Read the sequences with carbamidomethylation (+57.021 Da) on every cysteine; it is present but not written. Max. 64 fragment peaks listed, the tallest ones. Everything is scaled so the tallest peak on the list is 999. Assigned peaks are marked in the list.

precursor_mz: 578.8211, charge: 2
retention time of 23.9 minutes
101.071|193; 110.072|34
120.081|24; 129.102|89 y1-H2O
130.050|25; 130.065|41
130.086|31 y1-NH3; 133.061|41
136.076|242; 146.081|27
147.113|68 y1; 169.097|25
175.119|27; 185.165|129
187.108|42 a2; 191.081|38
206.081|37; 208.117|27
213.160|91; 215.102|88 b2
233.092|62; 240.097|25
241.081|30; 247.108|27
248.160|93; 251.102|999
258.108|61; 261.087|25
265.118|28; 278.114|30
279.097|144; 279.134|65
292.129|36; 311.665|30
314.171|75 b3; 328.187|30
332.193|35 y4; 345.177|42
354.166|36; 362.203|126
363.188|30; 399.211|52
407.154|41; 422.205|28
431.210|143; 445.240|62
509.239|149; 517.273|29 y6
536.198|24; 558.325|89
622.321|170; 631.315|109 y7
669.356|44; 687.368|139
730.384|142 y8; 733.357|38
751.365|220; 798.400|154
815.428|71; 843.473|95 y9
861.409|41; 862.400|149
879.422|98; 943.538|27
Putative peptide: VDVLVNNAGGAK
Assignment confidence: very likely, 90%
Formula: C49H85N15O17
Calculated mass: 1155.6248 Da
Error: +2.5 ppm
Matched intensity: 15%
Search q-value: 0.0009
Protein's organism: Mycobacterium tuberculosis
Neutral mass: 1155.628 Da
Order not fixed by the main ion series: V1-D2, N7-A8, G9-A11
Further peaks fit a co-eluting peptide: DYQELM(ox)NTK, 2+, precursor 579.26. Ions: 248.160 y2, 279.097 b2, 362.203 y3, 407.154 b3, 509.239 y4, 536.198 b4, 622.321 y5, 751.365 y6, 879.422 y7

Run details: Organisms in this study: Homo sapiens and Mycobacterium tuberculosis H37Rv. Recorded for this sample: material: exhaled breath condensate; extract: total protein, trypsin digest. The peptides result from digestion with trypsin. The measurements were made on Q Exactive HF-X.